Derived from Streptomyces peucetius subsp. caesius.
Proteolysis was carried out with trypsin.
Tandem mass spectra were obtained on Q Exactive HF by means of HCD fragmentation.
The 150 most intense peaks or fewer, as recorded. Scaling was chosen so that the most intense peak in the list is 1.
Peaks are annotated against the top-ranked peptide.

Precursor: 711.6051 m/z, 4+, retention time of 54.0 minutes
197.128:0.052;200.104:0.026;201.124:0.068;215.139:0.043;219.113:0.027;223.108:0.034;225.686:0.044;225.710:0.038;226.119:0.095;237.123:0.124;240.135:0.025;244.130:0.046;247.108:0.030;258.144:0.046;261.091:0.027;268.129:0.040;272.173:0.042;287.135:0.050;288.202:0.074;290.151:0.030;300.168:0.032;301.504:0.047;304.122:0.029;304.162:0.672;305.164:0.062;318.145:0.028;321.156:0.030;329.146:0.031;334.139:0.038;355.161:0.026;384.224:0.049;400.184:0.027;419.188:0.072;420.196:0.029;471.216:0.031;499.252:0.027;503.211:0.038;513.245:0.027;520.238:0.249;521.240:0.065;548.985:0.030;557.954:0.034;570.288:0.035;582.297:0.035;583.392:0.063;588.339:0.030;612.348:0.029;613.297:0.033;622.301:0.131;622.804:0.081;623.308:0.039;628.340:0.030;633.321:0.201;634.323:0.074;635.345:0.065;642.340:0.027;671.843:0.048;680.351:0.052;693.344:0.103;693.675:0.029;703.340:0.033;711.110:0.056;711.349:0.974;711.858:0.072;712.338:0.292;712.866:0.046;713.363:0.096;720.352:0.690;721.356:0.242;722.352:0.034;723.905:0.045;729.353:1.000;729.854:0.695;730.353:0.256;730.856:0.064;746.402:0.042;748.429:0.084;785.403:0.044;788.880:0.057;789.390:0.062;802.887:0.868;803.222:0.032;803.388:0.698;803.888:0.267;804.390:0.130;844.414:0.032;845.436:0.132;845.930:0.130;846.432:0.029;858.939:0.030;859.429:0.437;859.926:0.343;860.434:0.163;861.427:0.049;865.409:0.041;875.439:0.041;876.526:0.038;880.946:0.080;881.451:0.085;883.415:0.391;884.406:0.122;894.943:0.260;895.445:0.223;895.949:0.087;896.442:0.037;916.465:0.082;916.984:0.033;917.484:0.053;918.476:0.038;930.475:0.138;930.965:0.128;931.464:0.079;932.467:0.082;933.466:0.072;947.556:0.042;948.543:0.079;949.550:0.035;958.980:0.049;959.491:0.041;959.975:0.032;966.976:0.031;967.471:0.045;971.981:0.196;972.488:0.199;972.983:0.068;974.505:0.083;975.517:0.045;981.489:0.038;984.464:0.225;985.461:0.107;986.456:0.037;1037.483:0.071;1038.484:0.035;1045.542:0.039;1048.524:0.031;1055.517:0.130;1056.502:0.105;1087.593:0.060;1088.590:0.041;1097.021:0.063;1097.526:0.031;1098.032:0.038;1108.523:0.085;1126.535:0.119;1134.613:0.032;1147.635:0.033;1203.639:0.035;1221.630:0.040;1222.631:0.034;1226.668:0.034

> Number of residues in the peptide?
Peptide length = 26 residues.

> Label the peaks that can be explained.
y2	304.16
y3	419.19
y4	520.24
y5	633.32
y6	720.35
y7	883.42
y8	984.46
y10	1126.54
b8	844.41
b12++	622.30
b13++	671.84
b14++	729.35
b15++	802.89
b16++	859.43
b17++	894.94
b18++	930.48
y2-NH3	287.14
y4-NH3	503.21
y7-H2O	865.41
y9-H2O	1037.48
y10-H2O	1108.52
y19-NH3++	1048.52
b12-H2O++	613.30
b19-H2O++	971.98
int IT-H2O	197.13
int SI	201.12
int IT	215.14
int AAT-H2O	226.12
int AAT	244.13
y2 M+1	305.16
y3 M+1	420.20
y4 M+1	521.24
b12++ M+1	622.80
b12++ M+2	623.31
y5 M+1	634.32
y6 M+1	721.36
b14++ M+1	729.85
b14++ M+2	730.35
b14++ M+3	730.86
b15++ M+1	803.39
b15++ M+2	803.89
b15++ M+3	804.39
b16++ M+1	859.93
b16++ M+2	860.43
b17++ M+1	895.45
b17++ M+2	895.95
b19-H2O++ M+1	972.49
b19-H2O++ M+2	972.98
y8 M+1	985.46
y9-H2O M+1	1038.48

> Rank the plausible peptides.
{"SADRETALARGDVDFIAATYSITDER": "99%"}